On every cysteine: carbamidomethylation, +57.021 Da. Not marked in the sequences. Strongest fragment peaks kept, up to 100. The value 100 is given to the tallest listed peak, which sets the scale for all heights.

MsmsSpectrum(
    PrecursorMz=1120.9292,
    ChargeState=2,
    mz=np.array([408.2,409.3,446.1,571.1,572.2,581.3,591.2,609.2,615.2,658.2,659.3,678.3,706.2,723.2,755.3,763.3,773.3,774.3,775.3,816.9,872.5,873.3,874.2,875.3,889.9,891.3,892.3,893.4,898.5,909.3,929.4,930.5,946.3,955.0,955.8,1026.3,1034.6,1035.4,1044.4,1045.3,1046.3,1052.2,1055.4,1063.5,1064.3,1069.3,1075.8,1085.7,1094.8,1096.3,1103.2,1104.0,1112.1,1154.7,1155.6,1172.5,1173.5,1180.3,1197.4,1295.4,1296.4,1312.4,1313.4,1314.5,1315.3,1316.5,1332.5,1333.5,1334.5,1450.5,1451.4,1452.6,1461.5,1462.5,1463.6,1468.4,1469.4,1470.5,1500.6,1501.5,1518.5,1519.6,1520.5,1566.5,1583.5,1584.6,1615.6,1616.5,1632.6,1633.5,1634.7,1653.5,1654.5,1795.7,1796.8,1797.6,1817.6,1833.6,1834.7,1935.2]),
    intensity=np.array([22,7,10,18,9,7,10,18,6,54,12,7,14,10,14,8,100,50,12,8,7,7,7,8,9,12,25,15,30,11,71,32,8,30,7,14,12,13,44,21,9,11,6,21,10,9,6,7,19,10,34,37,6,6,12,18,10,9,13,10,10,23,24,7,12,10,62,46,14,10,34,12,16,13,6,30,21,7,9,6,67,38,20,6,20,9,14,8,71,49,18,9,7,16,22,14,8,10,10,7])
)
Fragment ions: 408.2: y3, 409.3: y3+i, 446.1: b4, 571.1: y4, 572.2: y4+i, 581.3: a5, 591.2: b5-H2O, 609.2: b5, 658.2: y5, 659.3: y5+i, 706.2: b6-NH3, 723.2: b6, 755.3: y6-H2O, 763.3: b7-NH3, 773.3: y6, 774.3: y6+i, 816.9: y14(2+), 872.5: y7, 891.3: b8-H2O, 892.3: b8-NH3, 893.4: b8-NH3+i, 898.5: y15(2+), 909.3: b8, 929.4: y8, 930.5: y8+i, 955.0: y16(2+), 1044.4: y9, 1045.3: y9+i, 1052.2: b9-NH3, 1063.5: y18(2+), 1069.3: b9, 1172.5: y10, 1173.5: y10+i, 1180.3: b10-NH3, 1197.4: b10, 1295.4: b11-NH3, 1296.4: b11-NH3+i, 1312.4: b11, 1313.4: b11+i, 1332.5: y11, 1333.5: y11+i, 1450.5: b13-H2O, 1451.4: b13-NH3, 1452.6: b13-NH3+i, 1461.5: y12, 1462.5: y12+i, 1468.4: b13, 1469.4: b13+i, 1518.5: y13, 1519.6: y13+i, 1566.5: b14-NH3, 1583.5: b14, 1584.6: b14+i, 1615.6: y14-NH3, 1616.5: y14-NH3+i, 1632.6: y14, 1633.5: y14+i, 1653.5: b15-NH3, 1654.5: b15-NH3+i, 1795.7: y15, 1796.8: y15+i, 1833.6: b16, 1834.7: b16+i
Peptide: DGCLYNGECQDGVDSYTCK (0.99)
Mods: only the fixed ones
Calculated mass: 2239.8456 Da
Precursor error: -0.8 ppm
Intensity explained: 78%
Cleavages seen: 15 of 18
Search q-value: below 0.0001
Precursor neutral mass: 2239.844 Da
Order taken from the database: G2-C3, T17-K19

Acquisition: The biological material was derived from Magallana gigas. Experimental condition: material: gill mitochondria; extract: phosphoprotein-enriched mitochondrial proteins. Proteins were proteolysed with trypsin. Fragment masses are of low resolution, good to about 0.5 m/z.